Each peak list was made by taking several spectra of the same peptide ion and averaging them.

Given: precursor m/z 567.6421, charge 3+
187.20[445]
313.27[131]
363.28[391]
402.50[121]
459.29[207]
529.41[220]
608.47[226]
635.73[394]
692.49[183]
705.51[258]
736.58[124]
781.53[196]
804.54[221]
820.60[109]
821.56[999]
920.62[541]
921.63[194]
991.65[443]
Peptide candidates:
1. YAQFSLAVVNQVHPK, probability 90%
Modified residues: none; Molecular formula: C79H121N21O21; Theoretical neutral mass: 1699.9046 Da; Intensity explained: 68%; Cleavages seen: 5 of 14; Residues the ladder does not order: Y1-Q3, F4-L6, V9-N10, Q11-K15
Ions assigned: 363.28 b3, 608.47 y5, 692.49 b6-H2O, 705.51 y6-NH3, 781.53 b7, 804.54 y7-NH3, 821.56 y7, 920.62 y8, 921.63 y8 iso1, 991.65 y9

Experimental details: The sample was sourced from Zea mays. Ion dissociation was performed by HCD. The fragment scans are low resolution (about ±0.5 m/z).